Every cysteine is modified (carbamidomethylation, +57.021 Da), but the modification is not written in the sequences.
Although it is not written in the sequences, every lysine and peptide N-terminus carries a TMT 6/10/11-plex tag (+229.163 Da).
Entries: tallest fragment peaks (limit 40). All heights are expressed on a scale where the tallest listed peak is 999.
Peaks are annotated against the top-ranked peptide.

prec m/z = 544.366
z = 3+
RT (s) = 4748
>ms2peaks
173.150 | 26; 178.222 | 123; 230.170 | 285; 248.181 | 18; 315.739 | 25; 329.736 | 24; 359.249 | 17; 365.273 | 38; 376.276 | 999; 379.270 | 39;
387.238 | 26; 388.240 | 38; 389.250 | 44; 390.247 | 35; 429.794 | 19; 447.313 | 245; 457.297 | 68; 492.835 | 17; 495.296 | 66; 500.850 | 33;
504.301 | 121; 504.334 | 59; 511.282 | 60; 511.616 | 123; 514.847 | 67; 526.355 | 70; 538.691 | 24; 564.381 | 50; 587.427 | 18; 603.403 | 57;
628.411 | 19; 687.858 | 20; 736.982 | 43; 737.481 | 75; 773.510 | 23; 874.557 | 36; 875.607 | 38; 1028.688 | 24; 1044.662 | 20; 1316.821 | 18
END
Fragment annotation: 376.276 y1 | 230.170 tag ion | 457.297 y6-17^2+ | 504.334 y2 | 564.381 b6^2+ | 538.691 precursor-17^3+ | 1044.662 y7 | 628.411 b7^2+ | 587.427 b1 | 359.249 y1-17
Best hit: KNSILLQK
Confidence in the match: 0.85
Modifications: only the fixed ones
Molecular formula: C66[13C]12H138N15[15N]3O18
Bonds covered: 3 of 7
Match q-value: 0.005
Protein: Potassium/sodium hyperpolarization-activated cyclic nucleotide-gated channel 1 (Hcn1, O88704)
Protein positions: 586-593
Taxon: Mus musculus
Precursor neutral mass: 1630.076 Da

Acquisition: This sample is of Mus musculus origin. Experimental condition: strain: mouse embryonic fibroblasts; material: cells; medium: 25 mM glucose medium; extract: Fe-NTA phosphopeptide enrichment; mixed genotypes: IRE1 knockout and IRE1 knockout with IRE1-HA re-expression. Digestion protease: trypsin. The measurements used Orbitrap Fusion Lumos as the mass spectrometer and HCD for fragmentation.